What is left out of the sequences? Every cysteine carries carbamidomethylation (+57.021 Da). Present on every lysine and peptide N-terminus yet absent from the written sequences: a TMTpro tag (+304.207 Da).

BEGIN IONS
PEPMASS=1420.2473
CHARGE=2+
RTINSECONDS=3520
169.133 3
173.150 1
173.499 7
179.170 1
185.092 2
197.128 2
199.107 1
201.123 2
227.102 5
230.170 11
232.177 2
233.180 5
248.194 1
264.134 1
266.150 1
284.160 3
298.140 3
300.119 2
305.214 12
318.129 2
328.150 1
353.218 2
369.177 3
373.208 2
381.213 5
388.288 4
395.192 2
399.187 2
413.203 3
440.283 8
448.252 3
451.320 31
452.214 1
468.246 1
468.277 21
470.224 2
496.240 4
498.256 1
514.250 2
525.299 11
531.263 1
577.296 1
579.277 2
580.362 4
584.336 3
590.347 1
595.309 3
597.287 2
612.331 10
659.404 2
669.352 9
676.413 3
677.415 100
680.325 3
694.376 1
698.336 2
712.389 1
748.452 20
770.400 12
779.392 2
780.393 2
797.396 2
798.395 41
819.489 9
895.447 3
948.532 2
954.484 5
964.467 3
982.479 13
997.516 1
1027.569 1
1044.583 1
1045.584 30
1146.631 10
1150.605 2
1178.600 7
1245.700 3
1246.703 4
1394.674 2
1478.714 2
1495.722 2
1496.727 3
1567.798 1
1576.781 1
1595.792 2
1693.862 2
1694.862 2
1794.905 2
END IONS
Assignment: YGSGEPSPVSETVVTPEAAPEK (confidence 99%)
Mods: only the fixed ones
Molecular formula: C113[13C]14H201N25[15N]4O43
Monoisotopic mass: 2838.4784 Da
Bond coverage: 19 of 21
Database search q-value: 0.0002
Precursor neutral mass: 2838.480 Da
Residues whose order the peaks leave open: P8-V9, S10-E11
Peak identities:
169.133 int. PV-CO
185.092 int. PS
197.128 int. PV
199.107 int. TP
201.123 int. TV
227.102 int. EP
266.150 int. SPV-H2O
284.160 int. SPV
298.140 int. PEA
300.119 int. SET-H2O
305.214 tag ion
318.129 int. SET
328.150 int. TPE
369.177 int. PEAA
381.213 int. PSPV
399.187 int. TPEA
413.203 int. PVSE
440.283 a1+
451.320 y1+
468.246 int. PSPVS
468.277 b1+
514.250 int. PVSET
525.299 b2+
580.362 y2+
584.336 a3+
597.287 int. PSPVSE
612.331 b3+
659.404 y3-H2O+
669.352 b4+
677.415 y3+
748.452 y4+
770.400 a5+
798.395 b5+
819.489 y5+
895.447 b6+
948.532 y6+
954.484 a7+
964.467 b7-H2O+
982.479 b7+
1027.569 y7-H2O+
1045.584 y7+
1146.631 y8+
1150.605 a9+
1178.600 b9+
1245.700 y9+
1246.703 y9+ iso1
1394.674 b11+
1495.722 b12+
1496.727 b12+ iso1
1576.781 b13-H2O+
1693.862 b14+
1694.862 b14+ iso1
1794.905 b15+

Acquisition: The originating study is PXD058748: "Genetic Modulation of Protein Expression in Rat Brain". The sample under study is from Rattus norvegicus. The sample: material: whole brain. Digestion protease: trypsin. Setup: Orbitrap Fusion, HCD.